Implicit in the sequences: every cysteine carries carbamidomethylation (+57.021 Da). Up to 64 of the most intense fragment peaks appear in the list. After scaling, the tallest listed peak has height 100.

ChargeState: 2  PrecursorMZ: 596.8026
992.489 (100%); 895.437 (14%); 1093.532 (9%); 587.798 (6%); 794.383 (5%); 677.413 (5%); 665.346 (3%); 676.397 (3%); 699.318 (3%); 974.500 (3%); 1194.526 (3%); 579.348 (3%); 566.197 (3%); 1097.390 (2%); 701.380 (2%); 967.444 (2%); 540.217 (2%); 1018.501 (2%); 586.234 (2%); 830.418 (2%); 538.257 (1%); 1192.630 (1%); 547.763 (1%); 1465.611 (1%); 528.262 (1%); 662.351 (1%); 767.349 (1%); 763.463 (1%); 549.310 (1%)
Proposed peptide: VTPTEEEIFK (0.99)
Modified residues: none
Chemical formula: C54H85N11O19
Monoisotopic mass: 1191.6023 Da
Mass error: -9.8 ppm
Intensity explained: 78%
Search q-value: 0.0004
Protein match: Cytochrome b mRNA-processing protein 4 (PDIGIT_LOCUS12427, A0A9W4XP87)
Measured neutral mass: 1191.591 Da
Cleavage: one end was not made by the enzyme
Order not fixed by the main ion series: E6-K10
Peak assignments:
665.346 → y5
794.383 → y6 +E
895.437 → y7 +T
992.489 → y8 +P
1093.532 → y9 +T
528.262 → b5
587.798 → parent-H2O++
586.234 → PTEEE internal
699.318 → PTEEEI internal

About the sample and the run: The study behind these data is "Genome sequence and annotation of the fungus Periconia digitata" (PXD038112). Source species: Periconia digitata. Proteomic data were generated to support genome annotation of the fungus Periconia digitata, grown in several liquid media. Mycelium proteins were extracted sequentially with different buffers and analysed by LC-MS/MS. Sample conditions: strain: Y3 (CNCM I-4278); material: mycelium. The sample was digested using trypsin. Tandem mass spectra were obtained on timsTOF Pro.